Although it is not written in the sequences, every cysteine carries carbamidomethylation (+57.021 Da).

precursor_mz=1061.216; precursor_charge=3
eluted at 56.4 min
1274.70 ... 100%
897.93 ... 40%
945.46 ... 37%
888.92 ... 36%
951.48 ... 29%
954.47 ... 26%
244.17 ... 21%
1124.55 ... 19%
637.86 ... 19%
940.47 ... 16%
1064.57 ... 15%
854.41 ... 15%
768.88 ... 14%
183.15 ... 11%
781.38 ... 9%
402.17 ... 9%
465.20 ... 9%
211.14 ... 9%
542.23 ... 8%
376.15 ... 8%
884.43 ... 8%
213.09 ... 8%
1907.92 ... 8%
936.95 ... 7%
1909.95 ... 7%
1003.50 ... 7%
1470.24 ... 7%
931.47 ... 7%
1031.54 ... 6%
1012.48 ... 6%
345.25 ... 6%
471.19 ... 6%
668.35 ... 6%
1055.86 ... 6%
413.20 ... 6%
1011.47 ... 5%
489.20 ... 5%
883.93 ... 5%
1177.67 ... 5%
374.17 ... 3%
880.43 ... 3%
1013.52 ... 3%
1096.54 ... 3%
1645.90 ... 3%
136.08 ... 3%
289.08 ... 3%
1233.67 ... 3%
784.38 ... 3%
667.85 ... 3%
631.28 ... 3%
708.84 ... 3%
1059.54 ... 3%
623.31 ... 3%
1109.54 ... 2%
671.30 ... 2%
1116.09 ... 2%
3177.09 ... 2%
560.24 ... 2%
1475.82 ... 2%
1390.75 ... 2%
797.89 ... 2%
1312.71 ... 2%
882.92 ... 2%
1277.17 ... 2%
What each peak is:
- 136.08: Y immonium
- 183.15: internal-IP-28
- 211.14: internal-IP
- 244.17: y_2
- 289.08: b_2
- 374.17: a_3
- 402.17: b_3
- 413.20: internal-PLSD
- 471.19: b_4-18
- 489.20: b_4
- 542.23: b_5-18
- 560.24: b_5
- 623.31: y_5
- 631.28: b_6
- 637.86: y_12^2+
- 667.85: b_12^2+
- 768.88: b_14^2+
- 781.38: y_7
- 854.41: b_16^2+
- 888.92: b_17-18^2+
- 897.93: b_17^2+
- 945.46: b_18-18^2+
- 951.48: y_9
- 954.47: b_18^2+
- 1011.47: b_9
- 1012.48: b_9 13C
- 1059.54: b_20^2+
- 1064.57: y_10
- 1116.09: b_21^2+
- 1124.55: b_10
- 1274.70: y_12
- 1907.92: b_18
Best match: (ac)-MDLSAASHRIPLSDGNSIPIIGLGTYSEPK
Confidence: 99%
Not ruled out: none found
Modifications: acetylation on the N-terminus; Formula: C139H225N37O46S; Cleavages seen: 17 of 29; Source protein: Aldo-keto reductase family 1 member D1 (AKR1D1, P51857); Position in protein: 1-30; Observed mass: 3180.626 Da; Residues the ladder does not order: M1-D2, S7-R9, P11-L12, S13-D14, G15-N16, P19-I20, G22-L23, G24-T25, Y26-E28, P29-K30

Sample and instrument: Sampled organism(s): Homo sapiens. The digest was prepared with trypsin. Fragmentation was done with HCD.